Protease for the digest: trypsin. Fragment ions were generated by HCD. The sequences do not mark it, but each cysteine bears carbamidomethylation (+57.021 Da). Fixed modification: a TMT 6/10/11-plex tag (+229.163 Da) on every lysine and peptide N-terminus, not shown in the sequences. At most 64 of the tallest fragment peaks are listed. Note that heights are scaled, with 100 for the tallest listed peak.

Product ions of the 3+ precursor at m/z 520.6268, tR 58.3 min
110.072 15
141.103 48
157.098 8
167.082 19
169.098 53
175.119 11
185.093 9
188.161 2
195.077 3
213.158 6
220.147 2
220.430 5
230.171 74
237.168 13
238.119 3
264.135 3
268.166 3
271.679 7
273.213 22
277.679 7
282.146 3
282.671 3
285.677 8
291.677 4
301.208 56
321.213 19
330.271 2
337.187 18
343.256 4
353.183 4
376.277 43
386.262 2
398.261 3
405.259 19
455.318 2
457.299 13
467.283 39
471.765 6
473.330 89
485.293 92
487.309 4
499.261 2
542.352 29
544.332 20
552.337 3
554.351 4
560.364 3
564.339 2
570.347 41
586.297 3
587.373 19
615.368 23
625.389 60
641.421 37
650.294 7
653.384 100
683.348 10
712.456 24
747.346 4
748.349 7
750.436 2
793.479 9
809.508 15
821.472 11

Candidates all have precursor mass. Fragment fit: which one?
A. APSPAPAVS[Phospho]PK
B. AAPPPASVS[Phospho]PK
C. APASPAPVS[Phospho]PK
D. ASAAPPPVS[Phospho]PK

A
Totals of matched b and y ions: 9 for A, 5 for B, 7 for C and 5 for D.

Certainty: 99%
Assigned peaks: y1 at 376.28, y2 at 473.33, y2²⁺ at 237.17, b1 at 301.21, b2 at 398.26, b3 at 485.29, b5 at 653.38, b6 at 750.44, b7 at 821.47, y2-H2O at 455.32, y3-H3PO4 at 542.35, y3-H3PO4²⁺ at 271.68, y4-H3PO4 at 641.42, y4-H3PO4²⁺ at 321.21, y5-H3PO4 at 712.46, y6-H3PO4 at 809.51, y6-H3PO4²⁺ at 405.26, b3-H2O at 467.28, b4-H2O at 564.34, a1 at 273.21, a3 at 457.30, a5 at 625.39, a7 at 793.48, internal PA-CO at 141.10, internal PS-CO at 157.10, internal PS-H2O at 167.08, internal PA at 169.10, internal PS at 185.09, internal PSP-H2O at 264.14, internal PAV at 268.17, internal PSP at 282.15, internal PAPA at 337.19, internal PSPA at 353.18, whole tag at 230.17